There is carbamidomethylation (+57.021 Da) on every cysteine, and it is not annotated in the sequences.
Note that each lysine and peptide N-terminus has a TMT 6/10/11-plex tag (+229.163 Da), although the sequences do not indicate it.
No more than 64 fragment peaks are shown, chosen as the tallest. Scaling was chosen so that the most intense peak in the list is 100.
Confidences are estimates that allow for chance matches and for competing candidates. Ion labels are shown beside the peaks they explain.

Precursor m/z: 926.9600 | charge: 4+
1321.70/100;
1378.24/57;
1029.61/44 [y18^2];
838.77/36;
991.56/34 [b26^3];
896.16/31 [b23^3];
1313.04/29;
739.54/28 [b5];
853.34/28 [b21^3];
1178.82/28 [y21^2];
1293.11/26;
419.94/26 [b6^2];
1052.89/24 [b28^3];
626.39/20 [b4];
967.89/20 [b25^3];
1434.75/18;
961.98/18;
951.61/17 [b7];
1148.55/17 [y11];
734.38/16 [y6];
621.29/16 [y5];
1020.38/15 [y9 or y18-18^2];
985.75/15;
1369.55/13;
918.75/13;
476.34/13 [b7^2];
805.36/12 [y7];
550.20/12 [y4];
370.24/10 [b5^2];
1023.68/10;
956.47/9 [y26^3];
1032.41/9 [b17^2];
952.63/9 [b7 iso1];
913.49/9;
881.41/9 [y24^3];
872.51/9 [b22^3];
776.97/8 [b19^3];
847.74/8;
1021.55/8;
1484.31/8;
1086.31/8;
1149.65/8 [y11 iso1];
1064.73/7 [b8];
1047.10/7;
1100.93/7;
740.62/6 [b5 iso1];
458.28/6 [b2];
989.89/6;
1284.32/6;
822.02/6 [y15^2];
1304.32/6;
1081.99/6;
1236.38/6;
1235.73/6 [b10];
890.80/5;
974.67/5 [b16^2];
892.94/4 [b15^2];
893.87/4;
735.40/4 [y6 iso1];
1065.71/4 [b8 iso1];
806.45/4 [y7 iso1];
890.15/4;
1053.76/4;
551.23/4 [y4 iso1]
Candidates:
1. NNPAIVIIGNNGQIHYDHQNDGASQALASCQR (0.99)
Modified residues: only the fixed ones; Chemical formula: C152[13C]4H247N50[15N]O52S; Calculated mass: 3703.8076 Da; Precursor error: +0.9 ppm; Explained intensity: 55%; Bond coverage: 20 of 31; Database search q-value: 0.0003; Source protein: Protein ERGIC-53 (LMAN1, P49257); Position in protein: 161-192

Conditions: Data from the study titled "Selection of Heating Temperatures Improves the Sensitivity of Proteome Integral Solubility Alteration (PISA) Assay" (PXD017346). Sample organism: Homo sapiens. The study evaluates how the choice of heating temperatures affects the sensitivity of the proteome integral solubility alteration (PISA) thermal shift assay. Human cell line lysate was treated with a ligand (here 10 mM NAD) or control, heated at selected temperatures (52 and 54 °C), and the soluble fractions were compared by TMT-based quantitative proteomics. Experimental condition: material: cell line lysate. Protease: trypsin. The mass spectrometer used was Orbitrap Fusion, with CID as the fragmentation method. Fragment m/z values are accurate only to about 0.5.